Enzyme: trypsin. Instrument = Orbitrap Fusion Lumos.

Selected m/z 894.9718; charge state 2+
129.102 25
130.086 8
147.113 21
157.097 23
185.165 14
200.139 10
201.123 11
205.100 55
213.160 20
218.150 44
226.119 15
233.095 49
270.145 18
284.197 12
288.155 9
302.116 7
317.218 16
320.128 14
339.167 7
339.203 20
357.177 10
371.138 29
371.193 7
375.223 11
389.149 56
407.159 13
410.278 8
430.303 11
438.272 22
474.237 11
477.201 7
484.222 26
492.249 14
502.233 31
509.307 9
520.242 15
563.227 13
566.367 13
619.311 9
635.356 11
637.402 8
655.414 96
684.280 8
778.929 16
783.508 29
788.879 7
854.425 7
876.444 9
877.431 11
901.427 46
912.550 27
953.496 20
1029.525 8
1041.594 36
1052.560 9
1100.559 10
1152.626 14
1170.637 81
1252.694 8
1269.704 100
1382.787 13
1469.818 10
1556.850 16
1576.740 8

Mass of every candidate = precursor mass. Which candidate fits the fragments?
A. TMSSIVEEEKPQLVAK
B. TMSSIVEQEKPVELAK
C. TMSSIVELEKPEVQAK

Answer: A
Matches among the b and y ions: 20 for A, 15 for B and 15 for C.

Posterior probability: 0.99
Peak assignments:
147.113 → y1
218.150 → y2
317.218 → y3
430.303 → y4
655.414 → y6
783.508 → y7
912.550 → y8
1041.594 → y9
1170.637 → y10
1269.704 → y11
635.356 → y11++
1382.787 → y12
1469.818 → y13
1556.850 → y14
778.929 → y14++
233.095 → b2
320.128 → b3
407.159 → b4
520.242 → b5
619.311 → b6
129.102 → y1-H2O
130.086 → y1-NH3
200.139 → y2-H2O
201.123 → y2-NH3
1152.626 → y10-H2O
302.116 → b3-H2O
389.149 → b4-H2O
502.233 → b5-H2O
205.100 → a2
492.249 → a5
185.165 → internal-IV-CO
213.160 → internal-IV
226.119 → internal-PQ
270.145 → internal-SSI-H2O
284.197 → internal-LVA
288.155 → internal-SSI
339.203 → internal-PQL
438.272 → internal-PQLV
509.307 → internal-PQLVA